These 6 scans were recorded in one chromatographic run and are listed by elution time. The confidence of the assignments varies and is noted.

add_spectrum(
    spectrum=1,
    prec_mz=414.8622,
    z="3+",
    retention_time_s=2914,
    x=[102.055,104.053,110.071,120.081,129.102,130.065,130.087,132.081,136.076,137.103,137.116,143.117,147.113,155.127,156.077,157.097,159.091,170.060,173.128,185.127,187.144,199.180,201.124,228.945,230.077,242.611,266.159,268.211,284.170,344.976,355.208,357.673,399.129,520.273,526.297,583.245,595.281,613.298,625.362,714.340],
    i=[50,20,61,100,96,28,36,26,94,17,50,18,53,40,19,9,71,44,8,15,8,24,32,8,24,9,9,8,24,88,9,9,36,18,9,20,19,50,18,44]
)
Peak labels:
y1-H2O	129.102
imm. W	159.091
imm. H	110.071
y1	147.113
y5	613.298
imm. E	102.055
y6	714.340
b3-NH3	399.129
y1-NH3	130.087
y2	284.170
y5-H2O	595.281
y3	355.208
y6++	357.673
y2-H2O	266.159
Rank 1: WN[Deamidated]NITEEAHK
Reliability: leaning, 70%
Runners-up: WNN[Deamidated]ITEEAHK (doubtful, 25%)
These differ only in where the modification sits.
Protein's organism: Homo sapiens

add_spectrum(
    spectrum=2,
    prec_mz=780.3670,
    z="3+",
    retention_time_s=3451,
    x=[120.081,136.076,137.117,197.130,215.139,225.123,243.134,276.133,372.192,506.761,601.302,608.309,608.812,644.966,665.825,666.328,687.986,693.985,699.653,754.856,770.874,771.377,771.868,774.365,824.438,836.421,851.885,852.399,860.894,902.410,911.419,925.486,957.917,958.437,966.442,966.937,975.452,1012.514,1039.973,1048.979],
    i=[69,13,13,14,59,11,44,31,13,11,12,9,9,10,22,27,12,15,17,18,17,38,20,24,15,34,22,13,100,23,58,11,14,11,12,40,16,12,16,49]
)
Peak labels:
y15++	860.894
imm. F	120.081
a2	215.139
y16++	911.419
y18++	1048.979
b2	243.134
y17-NH3++	966.937
int(FQ)	276.133
precursor-H2O+++	774.365
y16-H2O++	902.410
y15-H2O++	851.885
y18+++	699.653
y17++	975.452
y18-H2O++	1039.973
b3-H2O	372.192
y17-H2O++	966.442
b5-H2O	601.302
b2-H2O	225.123
Rank 1: ELFQTRGHTEESM[Oxidation]TNDKTAK
Reliability: tentative, 60%

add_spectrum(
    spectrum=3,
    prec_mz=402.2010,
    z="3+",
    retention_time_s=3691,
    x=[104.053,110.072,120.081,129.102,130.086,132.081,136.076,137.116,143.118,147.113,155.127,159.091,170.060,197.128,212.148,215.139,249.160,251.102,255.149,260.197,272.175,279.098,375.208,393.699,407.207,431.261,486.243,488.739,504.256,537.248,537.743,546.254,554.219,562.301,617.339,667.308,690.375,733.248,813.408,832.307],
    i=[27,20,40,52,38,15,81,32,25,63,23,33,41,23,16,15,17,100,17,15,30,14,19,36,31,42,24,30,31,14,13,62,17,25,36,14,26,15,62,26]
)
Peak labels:
imm. Y	136.076
y1	147.113
y9++	546.254
y7	813.408
y1-H2O	129.102
y1-NH3	130.086
y7++	407.207
y8++	488.739
imm. H	110.072
y2	260.197
y9-H2O++	537.248
y9-NH3++	537.743
Rank 1: LN[Deamidated]YSDHDVIK
Reliability: confident, 99%
Matched intensity: 38% | Protein's organism: Homo sapiens

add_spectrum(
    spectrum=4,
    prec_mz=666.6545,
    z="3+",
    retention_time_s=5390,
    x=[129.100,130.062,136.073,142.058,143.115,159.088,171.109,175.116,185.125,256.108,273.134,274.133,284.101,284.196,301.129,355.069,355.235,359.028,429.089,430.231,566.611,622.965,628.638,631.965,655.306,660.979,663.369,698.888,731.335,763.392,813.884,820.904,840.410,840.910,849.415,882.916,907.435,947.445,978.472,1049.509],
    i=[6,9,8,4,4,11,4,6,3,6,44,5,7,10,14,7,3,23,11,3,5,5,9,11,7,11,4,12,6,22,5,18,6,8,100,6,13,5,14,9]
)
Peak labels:
y14++	849.415
a2	273.134
y12++	763.392
y13++	820.904
b2	301.129
precursor-NH3+++	660.979
y15+++	628.638
y14-NH3++	840.910
b2-NH3	284.101
y14-H2O++	840.410
y5	731.335
y14+++	566.611
Rank 1: NWGN[Deamidated]GKRPNLETYYER
Reliability: fairly confident, 90%
Matched intensity: 54% | Protein's organism: Homo sapiens

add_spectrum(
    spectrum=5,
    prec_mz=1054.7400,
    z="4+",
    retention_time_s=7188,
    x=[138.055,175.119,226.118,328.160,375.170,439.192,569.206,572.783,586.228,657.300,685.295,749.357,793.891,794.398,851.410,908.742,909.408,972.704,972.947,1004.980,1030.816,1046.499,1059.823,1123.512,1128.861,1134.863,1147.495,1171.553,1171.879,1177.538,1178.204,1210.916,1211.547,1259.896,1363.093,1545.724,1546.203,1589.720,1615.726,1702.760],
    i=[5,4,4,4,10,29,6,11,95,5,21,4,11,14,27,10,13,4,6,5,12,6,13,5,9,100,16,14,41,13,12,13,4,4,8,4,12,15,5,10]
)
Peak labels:
y29+++	1134.863
b4-NH3	439.192
y13++	851.410
y18++	1147.495
y12++ isotope	794.398
y30+++	1177.538
y27+++	1059.823
y26+++	1030.816
y12++	793.891
y22+++	908.742
int(QP)	226.118
y19++	1211.547
y1	175.119
b3	328.160
y26++	1545.724
Rank 1: QAQQMVQPQSPVAVSQSKPGC[Carbamidomethyl]YDN[Deamidated]GKHYQINQQWER
Reliability: fairly confident, 85%
Matched intensity: 44% | Protein's organism: Homo sapiens

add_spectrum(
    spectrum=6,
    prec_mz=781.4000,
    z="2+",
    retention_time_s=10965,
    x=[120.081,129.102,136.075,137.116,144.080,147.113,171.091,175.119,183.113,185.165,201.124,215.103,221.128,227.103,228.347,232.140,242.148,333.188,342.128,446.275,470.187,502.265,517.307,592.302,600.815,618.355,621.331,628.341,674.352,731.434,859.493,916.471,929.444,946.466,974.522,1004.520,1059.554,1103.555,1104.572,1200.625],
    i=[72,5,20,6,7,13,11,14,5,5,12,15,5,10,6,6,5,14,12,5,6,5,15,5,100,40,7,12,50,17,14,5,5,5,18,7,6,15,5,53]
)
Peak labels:
y11++	600.815
imm. F	120.081
y11	1200.625
y12++	674.352
y6	618.355
y9	974.522
y7	731.434
y10	1103.555
y5	517.307
b2	215.103
y3	333.188
y1	175.119
y8	859.493
int(PQ[Deamidated]D)	342.128
int(PQ[Deamidated])	227.103
int(PQ[Deamidated]DQ)	470.187
y2	232.140
int(QL)	242.148
y11-NH3++	592.302
y4	446.275
Rank 1: VDFPQ[Deamidated]DQLTALTGR
Reliability: confident, 99%
Matched intensity: 76% | Protein's organism: Homo sapiens

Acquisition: Origin (species): Homo sapiens. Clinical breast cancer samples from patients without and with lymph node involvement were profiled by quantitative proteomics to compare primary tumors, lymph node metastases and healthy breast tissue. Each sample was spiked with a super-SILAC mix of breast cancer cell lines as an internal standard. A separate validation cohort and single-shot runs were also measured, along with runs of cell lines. The protease used was trypsin. Fragmentation by HCD.